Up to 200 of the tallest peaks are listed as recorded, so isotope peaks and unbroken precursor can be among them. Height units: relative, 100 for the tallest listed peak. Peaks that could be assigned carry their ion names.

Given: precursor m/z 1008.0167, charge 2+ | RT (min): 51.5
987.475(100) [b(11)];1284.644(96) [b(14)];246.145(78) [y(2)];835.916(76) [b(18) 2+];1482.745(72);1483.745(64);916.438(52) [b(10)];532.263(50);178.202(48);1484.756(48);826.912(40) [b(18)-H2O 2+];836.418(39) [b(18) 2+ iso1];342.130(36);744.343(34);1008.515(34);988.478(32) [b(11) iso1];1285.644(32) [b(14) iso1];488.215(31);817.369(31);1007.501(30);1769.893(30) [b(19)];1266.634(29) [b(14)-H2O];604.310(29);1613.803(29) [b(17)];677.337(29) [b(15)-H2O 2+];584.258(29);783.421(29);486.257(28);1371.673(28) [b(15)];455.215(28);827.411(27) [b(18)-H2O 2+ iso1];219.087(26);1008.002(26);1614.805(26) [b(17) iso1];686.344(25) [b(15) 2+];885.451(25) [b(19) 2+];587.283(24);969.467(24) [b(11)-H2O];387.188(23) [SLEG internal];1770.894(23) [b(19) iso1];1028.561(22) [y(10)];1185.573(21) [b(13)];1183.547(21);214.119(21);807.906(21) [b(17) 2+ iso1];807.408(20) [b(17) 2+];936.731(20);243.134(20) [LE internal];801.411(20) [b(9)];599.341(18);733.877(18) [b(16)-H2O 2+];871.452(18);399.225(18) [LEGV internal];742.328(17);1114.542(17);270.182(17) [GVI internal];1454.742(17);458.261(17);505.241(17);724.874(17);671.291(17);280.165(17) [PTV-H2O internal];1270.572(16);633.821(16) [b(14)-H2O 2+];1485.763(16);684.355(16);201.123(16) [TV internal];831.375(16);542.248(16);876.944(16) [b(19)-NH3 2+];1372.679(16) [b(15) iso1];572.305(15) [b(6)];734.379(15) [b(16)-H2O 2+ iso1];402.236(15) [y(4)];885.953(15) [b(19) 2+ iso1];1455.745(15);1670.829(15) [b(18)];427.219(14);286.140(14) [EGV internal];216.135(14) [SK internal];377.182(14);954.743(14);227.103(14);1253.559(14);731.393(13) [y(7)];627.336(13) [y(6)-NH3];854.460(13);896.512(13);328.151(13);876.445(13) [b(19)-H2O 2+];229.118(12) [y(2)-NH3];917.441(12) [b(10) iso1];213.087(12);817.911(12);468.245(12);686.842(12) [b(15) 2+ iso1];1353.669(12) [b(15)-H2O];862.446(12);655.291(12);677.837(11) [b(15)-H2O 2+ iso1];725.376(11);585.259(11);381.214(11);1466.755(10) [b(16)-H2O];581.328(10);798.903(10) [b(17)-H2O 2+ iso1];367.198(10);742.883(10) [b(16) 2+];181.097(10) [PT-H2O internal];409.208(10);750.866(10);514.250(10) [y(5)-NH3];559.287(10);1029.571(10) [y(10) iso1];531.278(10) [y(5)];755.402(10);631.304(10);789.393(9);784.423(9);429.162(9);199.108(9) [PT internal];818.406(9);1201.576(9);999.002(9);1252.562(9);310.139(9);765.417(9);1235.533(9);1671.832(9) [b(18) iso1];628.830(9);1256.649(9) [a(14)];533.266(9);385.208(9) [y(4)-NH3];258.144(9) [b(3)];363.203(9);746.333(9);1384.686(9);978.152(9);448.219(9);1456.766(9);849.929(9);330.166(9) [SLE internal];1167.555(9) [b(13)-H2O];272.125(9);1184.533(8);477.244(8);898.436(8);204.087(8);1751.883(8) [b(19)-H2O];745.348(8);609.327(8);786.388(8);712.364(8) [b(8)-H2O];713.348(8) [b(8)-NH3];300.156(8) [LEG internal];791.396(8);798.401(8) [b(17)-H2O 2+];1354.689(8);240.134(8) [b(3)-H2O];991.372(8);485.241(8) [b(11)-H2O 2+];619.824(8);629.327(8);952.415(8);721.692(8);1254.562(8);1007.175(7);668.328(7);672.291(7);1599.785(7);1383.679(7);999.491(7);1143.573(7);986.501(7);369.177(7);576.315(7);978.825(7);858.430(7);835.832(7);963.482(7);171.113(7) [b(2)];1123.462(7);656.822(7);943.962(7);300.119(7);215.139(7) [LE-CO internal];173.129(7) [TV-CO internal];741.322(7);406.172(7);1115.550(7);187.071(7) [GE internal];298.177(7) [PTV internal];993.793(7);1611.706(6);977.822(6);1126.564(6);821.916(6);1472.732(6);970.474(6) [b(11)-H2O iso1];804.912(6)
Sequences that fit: {"AVSKGEGTADAPTVSLEGVIN": "high, 99%"}
Modified residues: none; Explained intensity: 47%; Backbone bonds with an ion: 13 of 20; Protein's organism: Physcomitrium patens; Precursor neutral mass: 2014.019 Da

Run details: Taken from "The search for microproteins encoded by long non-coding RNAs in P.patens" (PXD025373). Organism of origin: Physcomitrium patens. Data were acquired on peptides that had not been treated with a protease. Which instrument and fragmentation? Q Exactive HF and HCD.